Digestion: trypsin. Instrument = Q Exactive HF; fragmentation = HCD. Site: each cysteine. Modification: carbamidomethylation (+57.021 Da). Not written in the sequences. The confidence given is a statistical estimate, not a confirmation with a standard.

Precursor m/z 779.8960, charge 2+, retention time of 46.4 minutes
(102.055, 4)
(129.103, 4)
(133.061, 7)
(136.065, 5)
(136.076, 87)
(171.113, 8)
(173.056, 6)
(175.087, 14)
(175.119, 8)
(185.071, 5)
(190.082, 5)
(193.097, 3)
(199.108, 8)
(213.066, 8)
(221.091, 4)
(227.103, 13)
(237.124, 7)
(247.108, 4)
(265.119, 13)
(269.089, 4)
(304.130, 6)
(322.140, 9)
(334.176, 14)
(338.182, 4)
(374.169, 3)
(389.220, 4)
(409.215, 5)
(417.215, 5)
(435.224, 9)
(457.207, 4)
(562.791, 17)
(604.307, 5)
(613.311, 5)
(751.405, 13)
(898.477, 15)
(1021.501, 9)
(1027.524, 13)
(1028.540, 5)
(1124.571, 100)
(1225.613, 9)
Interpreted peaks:
102.06: imm E
136.08: imm Y
171.11: b2
175.12: y1
193.10: int. GY-28
199.11: int. TP
221.09: int. GY
227.10: int. PE
237.12: int. YT-28
247.11: int. YT-18
265.12: int. YT
304.13: int. GYT-18
322.14: int. GYT
334.18: b3
338.18: y2
374.17: int. PEF
409.22: y3
417.22: b4-18
435.22: b4
562.79: y9^2
604.31: y10-18^2
613.31: y10^2
751.41: y6
898.48: y7
1027.52: y8
1124.57: y9
1225.61: y10
Potential peptides:
#1 LGYTPEFTQLAYR	almost certain, 99%
PTMs: none; Elemental formula: C73H107N17O21; Precursor mass error: -3.4 ppm; Backbone bonds with an ion: 9 of 12; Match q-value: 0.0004; Observed mass: 1557.777 Da; Residues the ladder does not order: L1-G2, T8-L10